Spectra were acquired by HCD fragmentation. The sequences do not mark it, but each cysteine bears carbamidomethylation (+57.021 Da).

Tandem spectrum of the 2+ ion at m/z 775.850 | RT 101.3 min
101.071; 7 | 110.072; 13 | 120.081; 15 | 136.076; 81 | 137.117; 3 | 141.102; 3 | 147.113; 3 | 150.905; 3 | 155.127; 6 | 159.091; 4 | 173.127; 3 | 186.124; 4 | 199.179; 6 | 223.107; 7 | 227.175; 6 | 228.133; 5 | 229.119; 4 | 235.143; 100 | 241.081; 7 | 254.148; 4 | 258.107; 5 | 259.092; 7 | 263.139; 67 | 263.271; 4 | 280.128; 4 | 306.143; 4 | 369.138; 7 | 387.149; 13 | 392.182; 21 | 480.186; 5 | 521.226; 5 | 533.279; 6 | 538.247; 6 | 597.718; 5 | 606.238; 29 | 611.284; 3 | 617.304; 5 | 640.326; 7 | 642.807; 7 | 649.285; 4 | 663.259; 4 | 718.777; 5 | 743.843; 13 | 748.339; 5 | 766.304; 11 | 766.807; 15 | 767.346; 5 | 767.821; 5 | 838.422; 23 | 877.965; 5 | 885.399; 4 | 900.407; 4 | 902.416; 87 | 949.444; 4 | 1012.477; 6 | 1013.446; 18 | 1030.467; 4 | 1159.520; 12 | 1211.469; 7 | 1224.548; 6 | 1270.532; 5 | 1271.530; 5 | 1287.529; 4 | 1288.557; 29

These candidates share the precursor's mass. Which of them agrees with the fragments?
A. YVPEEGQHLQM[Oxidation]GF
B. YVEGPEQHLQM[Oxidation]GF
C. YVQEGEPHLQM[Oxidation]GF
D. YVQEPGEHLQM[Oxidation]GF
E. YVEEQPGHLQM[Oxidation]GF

Result: E, YVEEQPGHLQM[Oxidation]GF. For the b and y ions, the match counts are 5 for A, 7 for B, 5 for C, 6 for D and 11 for E.

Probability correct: 99%
Fragment assignments:
m/z 101.071: immonium Q
m/z 110.072: immonium H
m/z 120.081: immonium F
m/z 136.076: immonium Y
m/z 223.107: y2
m/z 229.119: VE internal
m/z 235.143: a2
m/z 241.081: EE-H2O internal
m/z 258.107: EQ internal
m/z 259.092: EE internal
m/z 263.139: b2
m/z 306.143: y3-CH4SO
m/z 369.138: EEQ-H2O internal
m/z 387.149: EEQ internal
m/z 392.182: b3
m/z 521.226: b4
m/z 533.279: PGHLQ internal
m/z 611.284: y5
m/z 649.285: b5
m/z 748.339: y6
m/z 767.346: precursor-NH3^2
m/z 838.422: y8-CH4SO
m/z 885.399: y8-NH3
m/z 902.416: y8
m/z 1013.446: y9-NH3
m/z 1030.467: y9
m/z 1159.520: y10
m/z 1271.530: y11-NH3
m/z 1288.557: y11